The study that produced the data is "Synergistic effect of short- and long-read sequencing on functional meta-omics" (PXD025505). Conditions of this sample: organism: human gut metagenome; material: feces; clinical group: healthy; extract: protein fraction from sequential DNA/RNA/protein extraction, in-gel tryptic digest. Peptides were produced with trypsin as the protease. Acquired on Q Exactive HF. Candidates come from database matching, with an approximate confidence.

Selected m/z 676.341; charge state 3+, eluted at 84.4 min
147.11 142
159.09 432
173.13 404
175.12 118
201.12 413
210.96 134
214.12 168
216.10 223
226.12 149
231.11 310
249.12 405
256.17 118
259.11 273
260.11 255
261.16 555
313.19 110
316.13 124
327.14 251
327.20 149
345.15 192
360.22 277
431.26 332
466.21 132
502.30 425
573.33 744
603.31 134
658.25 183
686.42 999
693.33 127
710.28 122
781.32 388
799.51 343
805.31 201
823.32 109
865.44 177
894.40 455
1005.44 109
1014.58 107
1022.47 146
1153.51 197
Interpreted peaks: 147.11: y1 +K, 261.16: y2 +N, 360.22: y3 +V, 431.26: y4 +A, 502.30: y5 +A, 573.33: y6 +A, 686.42: y7 +L, 799.51: y8 +I, 259.11: b2-H2O, 316.13: b3-H2O, 249.12: a2, 214.12: VN internal, 216.10: SQ internal, 256.17: LAA internal, 313.19: AAAV internal, 327.20: LAAA internal
Proposed peptide: EFGGSDTFATSQILAAAVNK - fairly confident
Mods: none
Elemental formula: C89H139N23O31
Calculated mass: 2026.0007 Da
Matched intensity: 51%
Neutral mass: 2026.001 Da
Residues the ladder does not order: E1-Q12